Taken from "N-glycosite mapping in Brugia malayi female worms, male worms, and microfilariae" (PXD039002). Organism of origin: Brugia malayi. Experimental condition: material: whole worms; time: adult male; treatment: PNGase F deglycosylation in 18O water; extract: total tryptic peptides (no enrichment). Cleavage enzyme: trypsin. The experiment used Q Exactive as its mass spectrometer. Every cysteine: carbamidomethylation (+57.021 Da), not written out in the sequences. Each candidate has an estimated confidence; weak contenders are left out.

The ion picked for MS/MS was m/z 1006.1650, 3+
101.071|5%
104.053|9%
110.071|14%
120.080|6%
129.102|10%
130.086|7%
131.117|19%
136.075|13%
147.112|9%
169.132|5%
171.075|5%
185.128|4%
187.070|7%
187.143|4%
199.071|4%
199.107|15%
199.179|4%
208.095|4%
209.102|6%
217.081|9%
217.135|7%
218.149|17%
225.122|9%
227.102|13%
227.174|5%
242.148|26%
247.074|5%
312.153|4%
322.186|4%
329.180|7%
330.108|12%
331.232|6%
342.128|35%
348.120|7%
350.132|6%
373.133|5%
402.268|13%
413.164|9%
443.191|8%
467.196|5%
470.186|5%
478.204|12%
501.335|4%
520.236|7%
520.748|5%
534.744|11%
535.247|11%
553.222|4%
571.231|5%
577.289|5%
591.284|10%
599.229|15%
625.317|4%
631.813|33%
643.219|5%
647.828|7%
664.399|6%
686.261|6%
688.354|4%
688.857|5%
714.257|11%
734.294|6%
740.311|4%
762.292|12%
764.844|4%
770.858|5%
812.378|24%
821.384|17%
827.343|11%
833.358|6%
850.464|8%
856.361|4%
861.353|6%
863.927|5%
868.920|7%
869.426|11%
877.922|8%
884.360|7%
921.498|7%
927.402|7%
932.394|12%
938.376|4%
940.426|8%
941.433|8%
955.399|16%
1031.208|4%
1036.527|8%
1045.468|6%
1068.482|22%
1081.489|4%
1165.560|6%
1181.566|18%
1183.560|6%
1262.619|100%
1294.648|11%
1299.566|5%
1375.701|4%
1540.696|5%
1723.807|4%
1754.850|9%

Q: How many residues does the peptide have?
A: 29 residues long.

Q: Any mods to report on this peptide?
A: No modification to report.

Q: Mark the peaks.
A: 147.112: y1 +K, 218.149: y2 +A, 331.232: y3 +I, 402.268: y4 +A, 501.335: y5 +V, 664.399: y6 +Y, 850.464: y8 +GE, 921.498: y9 +A, 1036.527: y10 +D, 1165.560: y11 +E, 1262.619: y12 +P, 631.813: y12 2+, 1375.701: y13 +L, 688.354: y13 2+, 242.148: b2 +IQ, 329.180: b3 +S, 884.360: b9, 955.399: b10 +A, 478.204: b10 2+, 1068.482: b11 +I, 534.744: b11 2+, 1181.566: b12 +I, 591.284: b12 2+, 1294.648: b13 +I, 647.828: b13 2+, 770.858: b15 2+ +MD, 821.384: b16 2+ +T, 1754.850: b17 +L, 877.922: b17 2+, 129.102: y1-H2O, 130.086: y1-NH3, 225.122: b2-NH3, 312.153: b3-NH3, 938.376: b10-NH3, 812.378: b16-H2O 2+, 868.920: b17-H2O 2+, 927.402: a10, 185.128: int(AI), 187.070: int(DA), 199.071: int(DT-H2O), 199.107: int(PE-CO), 199.179: int(II-CO), 209.102: int(HA), 217.081: int(DT), 227.102: int(PE), 227.174: int(II), 247.074: int(MD), 322.186: int(HAI), 330.108: int(MDT-H2O), 342.128: int(PED), 348.120: int(MDT), 350.132: int(GEY), 373.133: int(EDAG), 413.164: int(PEDA), 470.186: int(PEDAG), 599.229: int(PEDAGE), 101.071: immonium Q, 104.053: immonium M, 110.071: immonium H, 136.075: immonium Y, 535.247: b11 2+ 13C, 688.857: y13 2+ 13C, 869.426: b17-H2O 2+ 13C

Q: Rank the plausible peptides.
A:
* IQSCGGGSHAIIIMDTLPEDAGEYVAIAK, 99%

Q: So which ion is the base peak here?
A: You are looking at y12 at m/z 1262.619, which corresponds to the last 12 residues (PEDAGEYVAIAK), charge 1+.

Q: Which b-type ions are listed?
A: b2, b3, b9, b10, b11, b12, b13, b15, b16 and b17.

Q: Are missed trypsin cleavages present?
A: No.

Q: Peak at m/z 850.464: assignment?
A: The signal at m/z 850.464 is annotated y8: the last 8 residues (GEYVAIAK), charge 1+.